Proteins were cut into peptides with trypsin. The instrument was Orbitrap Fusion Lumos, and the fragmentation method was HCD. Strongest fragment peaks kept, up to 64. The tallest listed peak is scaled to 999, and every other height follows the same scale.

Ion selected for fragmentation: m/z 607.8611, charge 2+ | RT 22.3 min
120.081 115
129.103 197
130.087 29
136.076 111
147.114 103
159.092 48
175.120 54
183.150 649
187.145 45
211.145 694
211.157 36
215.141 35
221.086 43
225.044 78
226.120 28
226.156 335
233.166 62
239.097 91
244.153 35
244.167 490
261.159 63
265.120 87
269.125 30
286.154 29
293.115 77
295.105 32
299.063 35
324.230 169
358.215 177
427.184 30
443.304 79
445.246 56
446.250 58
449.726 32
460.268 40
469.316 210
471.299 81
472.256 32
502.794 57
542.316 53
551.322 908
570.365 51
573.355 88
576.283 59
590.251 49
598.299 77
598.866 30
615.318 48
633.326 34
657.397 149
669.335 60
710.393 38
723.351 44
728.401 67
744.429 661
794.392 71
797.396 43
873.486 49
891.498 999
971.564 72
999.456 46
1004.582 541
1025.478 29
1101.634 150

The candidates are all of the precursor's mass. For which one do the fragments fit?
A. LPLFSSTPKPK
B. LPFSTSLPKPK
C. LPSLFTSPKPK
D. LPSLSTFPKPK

Chosen: A (LPLFSSTPKPK). The counts of b and y ions that match are 16 for A, 12 for B, 10 for C and 9 for D.

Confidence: 99%
Annotated peaks: imm. F (120.081); y1-H2O (129.103); y1-NH3 (130.087); y1 (147.114); a2 (183.150); b2 (211.145); y2-H2O (226.156); internal-LF-CO (233.166); y2 (244.167); internal-LF (261.159); b3 (324.230); internal-PLF (358.215); a4 (443.304); internal-PLFS (445.246); y8^2 (446.250); y4 (469.316); b4 (471.299); y9^2 (502.794); y10-H2O^2 (542.316); y10^2 (551.322); y5 (570.365); internal-PLFSST (633.326); y6 (657.397); b7-H2O (728.401); y7 (744.429); y8-H2O (873.486); y8 (891.498); b9 (971.564); y9 (1004.582); y10 (1101.634)